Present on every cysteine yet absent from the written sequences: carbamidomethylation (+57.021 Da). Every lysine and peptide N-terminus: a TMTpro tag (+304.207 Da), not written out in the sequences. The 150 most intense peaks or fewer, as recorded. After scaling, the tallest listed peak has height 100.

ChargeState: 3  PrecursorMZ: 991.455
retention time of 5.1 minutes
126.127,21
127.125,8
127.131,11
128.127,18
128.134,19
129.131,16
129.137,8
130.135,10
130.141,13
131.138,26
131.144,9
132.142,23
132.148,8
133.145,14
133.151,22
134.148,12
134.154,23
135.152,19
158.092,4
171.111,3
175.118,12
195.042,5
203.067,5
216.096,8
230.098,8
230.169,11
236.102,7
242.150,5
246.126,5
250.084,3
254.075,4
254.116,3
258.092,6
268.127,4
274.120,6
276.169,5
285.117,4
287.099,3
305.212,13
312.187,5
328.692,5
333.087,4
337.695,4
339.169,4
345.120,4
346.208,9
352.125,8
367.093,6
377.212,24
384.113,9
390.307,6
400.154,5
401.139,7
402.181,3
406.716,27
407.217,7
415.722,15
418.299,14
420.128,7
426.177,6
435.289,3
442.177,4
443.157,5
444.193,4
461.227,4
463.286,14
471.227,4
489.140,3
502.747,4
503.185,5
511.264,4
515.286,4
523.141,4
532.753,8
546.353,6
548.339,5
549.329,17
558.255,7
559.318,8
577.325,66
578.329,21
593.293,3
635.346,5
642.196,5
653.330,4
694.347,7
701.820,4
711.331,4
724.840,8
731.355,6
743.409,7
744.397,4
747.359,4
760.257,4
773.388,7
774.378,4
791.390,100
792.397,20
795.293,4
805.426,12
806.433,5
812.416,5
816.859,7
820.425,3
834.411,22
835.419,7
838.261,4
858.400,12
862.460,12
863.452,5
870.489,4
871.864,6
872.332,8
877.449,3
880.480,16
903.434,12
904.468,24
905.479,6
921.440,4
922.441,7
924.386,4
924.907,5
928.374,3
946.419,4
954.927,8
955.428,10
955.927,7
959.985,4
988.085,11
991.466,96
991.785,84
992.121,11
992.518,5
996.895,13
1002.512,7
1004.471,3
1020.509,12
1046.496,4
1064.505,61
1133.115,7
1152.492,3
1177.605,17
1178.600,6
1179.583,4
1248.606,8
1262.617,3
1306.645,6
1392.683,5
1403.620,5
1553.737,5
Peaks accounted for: 791.390 y7, 577.325 b3, 1064.505 y9, 131.138 reporter, 904.468 y8, 377.212 y3, 134.154 reporter, 132.142 reporter, 834.411 b5, 133.151 reporter, 578.329 b3 13C, 126.127 reporter, 792.397 y7 13C, 128.134 reporter, 135.152 reporter, 128.127 reporter, 1177.605 y10, 549.329 a3, 129.131 reporter, 463.286 b2, 133.145 reporter, 305.212 whole tag, 130.141 reporter, 134.148 reporter, 903.434 b6-H2O, 175.118 y1, 1020.509 b7, 127.131 reporter, 130.135 reporter, 131.144 reporter, 132.148 reporter, 559.318 b3-H2O, 127.125 reporter, 1248.606 b9, 532.753 y9++, 216.096 int TN, 129.137 reporter, 230.098 int PC-CO, 694.347 y6, 835.419 b5 13C, 773.388 y7-H2O, 1002.512 b7-H2O, 401.139 int NNGD, 1178.600 y10 13C, 274.120 int LC, 258.092 int PC, 905.479 y8 13C, 992.518 a7, 1403.620 b11-NH3, 242.150 int QL, 246.126 int LC-CO, 1392.683 y12, 276.169 y2, 921.440 b6, 158.092 y1-NH3, 774.378 y7-NH3, 444.193 int PCSV, 1046.496 y9-H2O, 333.087 int GDC, 653.330 y11++, 402.181 int QLC, 287.099 int NGD, 435.289 a2, 593.293 y5
Best candidate: GTNPCSVNNGDCSQLCLPTSETTR (confidence 0.99)
Mods: only the fixed ones; Formula: C111[13C]7H195N35[15N]2O46S3; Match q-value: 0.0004; Taxon: Homo sapiens; Stretches of unproven order: G1-T2, P4-C5, G10-C12, S20-E21

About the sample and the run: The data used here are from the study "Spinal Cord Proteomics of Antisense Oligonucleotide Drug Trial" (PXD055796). The sample comes from Homo sapiens. Sample conditions: run type: fraction series; material: spinal cord tissue; extract: high-pH reversed-phase peptide fraction; fraction: 57. The proteins underwent trypsin digestion. Instrument used: Orbitrap Astral. Fragmentation used: HCD.